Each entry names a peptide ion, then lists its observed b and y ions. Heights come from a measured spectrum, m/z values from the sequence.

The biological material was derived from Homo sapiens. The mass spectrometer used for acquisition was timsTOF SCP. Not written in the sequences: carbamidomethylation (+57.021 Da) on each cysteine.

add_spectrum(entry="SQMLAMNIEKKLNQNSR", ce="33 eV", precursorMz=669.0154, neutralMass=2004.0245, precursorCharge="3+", Mz=[216.098, 347.138, 376.194, 430.241, 460.222, 494.288, 504.252, 531.260, 573.786, 615.352, 618.295, 662.300, 672.373, 731.379, 737.893, 773.412, 815.426, 829.954, 859.474, 872.448, 895.474, 959.503, 987.569, 1116.612], height=[134, 151, 74, 177, 61, 121, 106, 134, 999, 32, 141, 45, 218, 151, 151, 225, 19, 125, 123, 195, 134, 121, 76, 41], label=["b(2)", "b(3)", "y(3)", "y(7)++", "b(4)", "y(8)++", "y(4)", "b(5)", "b(10)++", "y(10)++", "y(5)", "b(6)", "y(11)++", "y(6)", "y(12)++", "y(13)++", "b(14)++", "y(14)++", "y(7)", "b(15)++", "y(15)++", "y(16)++", "y(8)", "y(9)"])

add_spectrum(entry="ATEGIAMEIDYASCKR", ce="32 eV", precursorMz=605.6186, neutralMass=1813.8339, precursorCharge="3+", Mz=[302.135, 303.214, 311.160, 359.156, 463.245, 472.240, 506.748, 543.277, 550.277, 571.269, 621.314, 636.789, 672.308, 674.318, 728.850, 757.361, 784.377, 803.360, 821.882, 899.404, 1012.488, 1141.531, 1272.571], height=[300, 594, 587, 524, 559, 224, 503, 300, 831, 978, 999, 307, 461, 245, 391, 321, 314, 259, 440, 363, 405, 259, 154], label=["b(3)", "y(2)", "y(5)++", "b(4)", "y(3)", "b(5)", "y(8)++", "b(6)", "y(4)", "y(9)++", "y(5)", "y(10)++", "y(11)++", "b(7)", "y(12)++", "y(13)++", "y(6)", "b(8)", "y(14)++", "y(7)", "y(8)", "y(9)", "y(10)"])

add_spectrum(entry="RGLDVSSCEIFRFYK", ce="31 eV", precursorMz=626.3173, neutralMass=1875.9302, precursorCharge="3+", Mz=[310.176, 327.214, 380.711, 437.253, 442.241, 457.245, 501.774, 502.727, 541.309, 559.269, 581.789, 613.346, 625.305, 628.341, 668.821, 710.854, 715.373, 718.356, 760.414, 784.388, 865.920, 873.498, 875.404, 1002.541, 1004.447, 1117.531, 1162.571], height=[414, 268, 322, 346, 897, 312, 478, 219, 331, 44, 210, 439, 682, 156, 278, 356, 263, 214, 478, 999, 239, 249, 49, 54, 200, 78, 93], label=["y(2)", "b(3)", "y(5)++", "y(6)++", "b(4)", "y(3)", "y(7)++", "b(9)++", "b(5)", "b(10)++", "y(8)++", "y(4)", "y(9)++", "b(6)", "y(10)++", "b(12)++", "b(7)", "y(11)++", "y(5)", "b(13)++", "b(14)++", "y(6)", "b(8)", "y(7)", "b(9)", "b(10)", "y(8)"])

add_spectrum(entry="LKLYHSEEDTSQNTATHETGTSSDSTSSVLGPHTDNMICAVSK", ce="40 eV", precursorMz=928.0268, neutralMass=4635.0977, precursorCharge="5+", Mz=[404.250, 500.759, 558.272, 608.796, 655.393, 677.365, 716.341, 771.874, 823.886, 908.440], height=[759, 631, 559, 503, 408, 616, 616, 831, 200, 999], label=["y(4)", "b(8)++", "b(9)++", "b(10)++", "b(5)", "y(6)", "b(12)++", "y(14)++", "b(14)++", "y(17)++"])

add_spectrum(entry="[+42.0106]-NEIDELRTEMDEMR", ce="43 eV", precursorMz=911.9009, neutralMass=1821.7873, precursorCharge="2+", Mz=[399.187, 550.229, 643.257, 756.341, 1067.461, 1180.545], height=[206, 321, 999, 356, 377, 99], label=["b(3)", "y(4)", "b(5)", "b(6)", "y(8)", "y(9)"])

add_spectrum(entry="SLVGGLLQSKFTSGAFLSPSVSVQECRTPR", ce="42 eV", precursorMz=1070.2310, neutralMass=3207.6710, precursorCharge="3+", Mz=[300.192, 357.213, 373.219, 414.235, 473.730, 527.319, 640.403, 708.357, 751.873, 1040.018], height=[829, 380, 519, 999, 190, 220, 100, 220, 869, 599], label=["b(3)", "b(4)", "y(3)", "b(5)", "y(7)++", "b(6)", "b(7)", "y(12)++", "y(13)++", "y(19)++"])

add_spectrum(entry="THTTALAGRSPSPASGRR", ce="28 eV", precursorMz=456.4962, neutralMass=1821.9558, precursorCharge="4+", Mz=[239.114, 322.185, 340.162, 414.228, 441.209, 457.744, 475.274, 512.246, 546.311, 547.291, 564.305, 590.807, 599.824, 625.330, 643.363, 656.366, 691.884, 730.395, 742.408], height=[258, 239, 258, 432, 490, 496, 303, 709, 419, 258, 548, 999, 335, 161, 290, 406, 548, 374, 406], label=["b(2)", "y(6)++", "b(3)", "y(8)++", "b(4)", "y(9)++", "y(4)", "b(5)", "y(5)", "b(11)++", "y(11)++", "b(12)++", "y(12)++", "b(6)", "y(6)", "y(13)++", "y(14)++", "y(7)", "y(15)++"])

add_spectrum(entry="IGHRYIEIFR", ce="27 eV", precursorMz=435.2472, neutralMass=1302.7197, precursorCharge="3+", Mz=[308.172, 314.172, 322.187, 370.714, 435.235, 435.271, 464.273, 498.785, 564.314, 565.311, 567.314, 595.825, 627.336, 677.398, 840.461, 869.463], height=[412, 395, 546, 581, 320, 383, 343, 151, 767, 459, 505, 999, 52, 610, 412, 145], label=["b(3)", "b(5)++", "y(2)", "b(6)++", "b(7)++", "y(3)", "b(4)", "y(7)++", "y(4)", "b(9)++", "y(8)++", "y(9)++", "b(5)", "y(5)", "y(6)", "b(7)"])

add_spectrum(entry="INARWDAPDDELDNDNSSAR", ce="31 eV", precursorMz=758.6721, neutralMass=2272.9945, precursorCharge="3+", Mz=[246.156, 333.188, 382.170, 414.212, 420.220, 455.272, 496.226, 520.251, 534.263, 560.747, 577.765, 618.260, 642.286, 649.290, 698.828, 724.300, 756.342, 756.379, 763.333, 827.416, 878.360, 991.444, 1039.496, 1154.522, 1283.565], height=[506, 320, 473, 426, 300, 300, 759, 393, 440, 420, 373, 493, 360, 806, 999, 373, 599, 60, 373, 60, 393, 127, 140, 280, 173], label=["y(2)", "y(3)", "y(7)++", "b(7)++", "y(4)", "b(4)", "y(9)++", "b(9)++", "y(5)", "y(10)++", "b(10)++", "y(11)++", "b(11)++", "y(6)", "b(12)++", "y(13)++", "b(13)++", "b(6)", "y(7)", "b(7)", "y(8)", "y(9)", "b(9)", "b(10)", "b(11)"])

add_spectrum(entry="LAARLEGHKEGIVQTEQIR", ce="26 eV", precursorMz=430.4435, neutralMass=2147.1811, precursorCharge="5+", Mz=[288.203, 416.262, 424.741, 488.788, 545.304, 581.820, 638.362, 646.352, 654.393, 687.896, 711.415], height=[431, 803, 696, 833, 480, 774, 558, 744, 343, 999, 588], label=["y(2)", "y(3)", "b(8)++", "b(9)++", "y(4)", "b(11)++", "b(12)++", "y(5)", "b(6)", "b(13)++", "b(7)"])

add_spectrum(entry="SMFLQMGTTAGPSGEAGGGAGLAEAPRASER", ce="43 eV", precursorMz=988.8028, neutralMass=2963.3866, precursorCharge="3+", Mz=[358.196, 366.148, 458.236, 462.231, 479.232, 607.291, 699.858, 715.385, 735.376, 738.331, 786.422, 795.353, 896.400, 920.451, 948.962, 984.480, 997.448, 1035.004, 1068.485, 1085.528, 1114.039], height=[459, 999, 575, 68, 527, 198, 561, 301, 547, 164, 68, 137, 376, 390, 356, 363, 287, 349, 233, 431, 363], label=["y(6)++", "b(3)", "y(8)++", "y(4)", "b(4)", "b(5)", "y(15)++", "y(6)", "y(16)++", "b(6)", "y(7)", "b(7)", "b(8)", "y(20)++", "y(21)++", "y(22)++", "b(9)", "y(23)++", "b(10)", "y(24)++", "y(25)++"])

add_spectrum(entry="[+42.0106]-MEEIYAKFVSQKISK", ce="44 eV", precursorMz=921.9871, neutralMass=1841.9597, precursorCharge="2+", Mz=[303.101, 347.229, 432.144, 475.324, 545.228, 603.382, 708.291, 779.328, 789.483, 907.423, 936.551], height=[799, 389, 810, 522, 389, 455, 355, 377, 599, 999, 255], label=["b(2)", "y(3)", "b(3)", "y(4)", "b(4)", "y(5)", "b(5)", "b(6)", "y(7)", "b(7)", "y(8)"])